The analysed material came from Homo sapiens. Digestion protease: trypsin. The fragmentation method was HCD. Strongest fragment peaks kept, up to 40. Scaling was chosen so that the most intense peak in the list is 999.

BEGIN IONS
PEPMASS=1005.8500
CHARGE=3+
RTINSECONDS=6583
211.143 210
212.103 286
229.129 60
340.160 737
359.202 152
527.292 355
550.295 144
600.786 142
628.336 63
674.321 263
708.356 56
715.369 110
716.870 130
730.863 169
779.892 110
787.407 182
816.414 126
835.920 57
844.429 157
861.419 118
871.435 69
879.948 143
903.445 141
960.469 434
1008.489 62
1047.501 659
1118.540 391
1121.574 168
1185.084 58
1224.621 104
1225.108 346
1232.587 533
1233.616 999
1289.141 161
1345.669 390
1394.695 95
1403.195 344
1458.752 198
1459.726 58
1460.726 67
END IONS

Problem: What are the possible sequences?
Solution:
#1 PIPNQPPTAAHTANFLLNASGSTSTPAPSR	0.99

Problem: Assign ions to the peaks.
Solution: 1233.616 is y25++, 340.160 is PNQ internal, 1047.501 is y11, 1232.587 is y13, 960.469 is y10, 1118.540 is y12, 1345.669 is y14, 527.292 is y5, 1225.108 is y25-NH3++, 1403.195 is y28++, 212.103 is PN internal, 211.143 is b2, 1458.752 is y15, 1289.141 is y26-NH3++, 359.202 is y3, 550.295 is b5, 903.445 is y9, 816.414 is y8, 715.369 is y7, 1224.621 is y25-H2O++, 1394.695 is y28-NH3++, 628.336 is y6, 1459.726 is y29++, 1185.084 is y24++, 835.920 is b16++

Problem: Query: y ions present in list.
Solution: y3, y5, y6, y7, y8, y9, y10, y11, y12, y13, y14, y15, y24, y25, y28 and y29.

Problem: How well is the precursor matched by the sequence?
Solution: Calculated m/z: 1005.8476; error: +2.4 ppm.

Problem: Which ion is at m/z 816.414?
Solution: That's y8 at m/z 816.414, in other words the last 8 residues (TSTPAPSR), charge 1+.